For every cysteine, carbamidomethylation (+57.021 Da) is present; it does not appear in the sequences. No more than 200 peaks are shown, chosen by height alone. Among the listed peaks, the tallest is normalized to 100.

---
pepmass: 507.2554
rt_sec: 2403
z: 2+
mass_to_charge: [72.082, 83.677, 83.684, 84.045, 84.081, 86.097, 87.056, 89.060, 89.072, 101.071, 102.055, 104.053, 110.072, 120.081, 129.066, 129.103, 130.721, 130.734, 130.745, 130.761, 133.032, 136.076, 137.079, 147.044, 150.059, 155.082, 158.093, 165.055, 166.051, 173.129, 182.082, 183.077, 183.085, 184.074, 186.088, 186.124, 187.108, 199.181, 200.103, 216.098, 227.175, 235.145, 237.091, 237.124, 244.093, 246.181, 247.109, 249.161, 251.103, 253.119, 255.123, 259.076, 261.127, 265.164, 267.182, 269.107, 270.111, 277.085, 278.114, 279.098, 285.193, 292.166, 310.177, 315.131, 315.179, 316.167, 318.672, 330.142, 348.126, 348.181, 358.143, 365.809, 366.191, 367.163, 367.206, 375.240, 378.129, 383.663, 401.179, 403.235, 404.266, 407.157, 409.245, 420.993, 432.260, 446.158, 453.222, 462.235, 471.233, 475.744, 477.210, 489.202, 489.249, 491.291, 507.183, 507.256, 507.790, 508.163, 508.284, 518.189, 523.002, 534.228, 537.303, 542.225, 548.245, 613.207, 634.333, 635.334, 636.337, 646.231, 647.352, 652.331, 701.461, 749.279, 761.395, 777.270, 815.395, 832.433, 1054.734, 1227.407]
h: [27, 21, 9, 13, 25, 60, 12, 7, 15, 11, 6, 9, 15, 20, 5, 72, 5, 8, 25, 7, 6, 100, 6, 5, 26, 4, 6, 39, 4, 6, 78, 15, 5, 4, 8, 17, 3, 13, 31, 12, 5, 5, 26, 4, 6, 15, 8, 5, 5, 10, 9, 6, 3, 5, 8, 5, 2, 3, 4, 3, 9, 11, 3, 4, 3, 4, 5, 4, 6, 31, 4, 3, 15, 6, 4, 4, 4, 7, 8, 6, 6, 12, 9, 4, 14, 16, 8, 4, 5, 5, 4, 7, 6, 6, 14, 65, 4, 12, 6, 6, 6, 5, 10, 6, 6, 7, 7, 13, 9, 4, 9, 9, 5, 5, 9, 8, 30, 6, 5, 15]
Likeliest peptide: GKVFSQNAY, probability 99%
Mods: none | Chemical formula: C46H68N12O14 | Theoretical neutral mass: 1012.4978 Da | Intensity explained: 34% | Backbone bonds with an ion: 6 of 8 | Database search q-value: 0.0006 | Protein match: Zinc finger protein 197 (ZNF197, O14709) | Residues whose order the peaks leave open: G1-K2, S5-Q6
Assignments:
182.082 y1+
253.119 y2+
367.163 y3+
186.124 b2+
285.193 b3+
432.260 b4+
647.352 b6+
761.395 b7+
832.433 b8+
477.210 y4-H2O+
267.182 b3-H2O+
404.266 a4+
507.256 precursor++
330.142 SQN internal
375.240 KVF internal
401.179 SQNA internal
462.235 VFSQ internal
72.082 imm. V
84.045 imm. Q-NH3
84.081 imm. K-NH3
87.056 imm. N
101.071 imm. Q
120.081 imm. F
136.076 imm. Y
137.079 imm. Y isotope
183.085 y1+ isotope

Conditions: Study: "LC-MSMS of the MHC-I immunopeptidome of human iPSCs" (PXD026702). This sample is of Homo sapiens origin. No protease was used to prepare these peptides. The mass spectrometer was Q Exactive HF.